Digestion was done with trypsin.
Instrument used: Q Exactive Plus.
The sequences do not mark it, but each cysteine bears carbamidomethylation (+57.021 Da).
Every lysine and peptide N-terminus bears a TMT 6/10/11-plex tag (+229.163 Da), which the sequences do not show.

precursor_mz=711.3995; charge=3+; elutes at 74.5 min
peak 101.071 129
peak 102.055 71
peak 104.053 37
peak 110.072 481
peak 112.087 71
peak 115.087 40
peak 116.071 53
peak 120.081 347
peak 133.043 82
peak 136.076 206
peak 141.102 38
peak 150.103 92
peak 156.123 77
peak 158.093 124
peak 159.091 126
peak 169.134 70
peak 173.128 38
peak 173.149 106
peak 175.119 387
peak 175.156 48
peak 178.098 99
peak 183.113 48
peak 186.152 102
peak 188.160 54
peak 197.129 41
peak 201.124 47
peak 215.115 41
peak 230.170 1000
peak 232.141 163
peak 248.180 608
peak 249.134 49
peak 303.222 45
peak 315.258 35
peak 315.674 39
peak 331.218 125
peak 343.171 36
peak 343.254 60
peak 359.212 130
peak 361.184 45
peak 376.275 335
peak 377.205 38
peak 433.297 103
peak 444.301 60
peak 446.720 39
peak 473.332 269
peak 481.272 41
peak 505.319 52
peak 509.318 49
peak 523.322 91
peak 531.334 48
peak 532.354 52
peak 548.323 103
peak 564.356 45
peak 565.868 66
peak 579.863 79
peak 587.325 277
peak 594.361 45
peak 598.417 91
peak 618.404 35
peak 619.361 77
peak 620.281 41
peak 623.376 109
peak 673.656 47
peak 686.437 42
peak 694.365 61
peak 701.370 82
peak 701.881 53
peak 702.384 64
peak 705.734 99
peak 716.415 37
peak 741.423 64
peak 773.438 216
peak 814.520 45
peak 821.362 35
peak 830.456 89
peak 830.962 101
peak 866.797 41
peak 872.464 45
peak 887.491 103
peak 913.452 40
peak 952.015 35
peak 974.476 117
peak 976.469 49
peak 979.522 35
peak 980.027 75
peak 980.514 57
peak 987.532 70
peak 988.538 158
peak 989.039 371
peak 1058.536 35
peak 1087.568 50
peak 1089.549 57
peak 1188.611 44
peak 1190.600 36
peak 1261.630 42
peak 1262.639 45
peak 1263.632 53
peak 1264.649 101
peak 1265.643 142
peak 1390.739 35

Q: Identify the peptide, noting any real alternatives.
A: ELDKTISWNNLQGR - confident

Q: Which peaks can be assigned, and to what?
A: 175.119 [y1], 232.141 [y2], 701.370 [y6], 974.476 [y8], 1087.568 [y9], 1188.611 [y10], 830.962 [y12 2+], 887.491 [y13 2+], 359.212 [b1], 587.325 [b3], 523.322 [b5 2+], 579.863 [b6 2+], 623.376 [b7 2+], 716.415 [b8 2+], 773.438 [b9 2+], 830.456 [b10 2+], 979.522 [b13 2+], 158.093 [y1-NH3], 215.115 [y2-NH3], 343.171 [y3-NH3], 331.218 [a1], 444.301 [a2], 705.734 [precursor-NH3 3+], 101.071 [immonium Q], 102.055 [immonium E], 112.087 [immonium R-NH3], 159.091 [immonium W], 230.170 [whole tag], 980.027 [b13 2+ M+1]

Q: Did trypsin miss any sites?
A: The enzyme failed to cut after K4, giving a count of 1.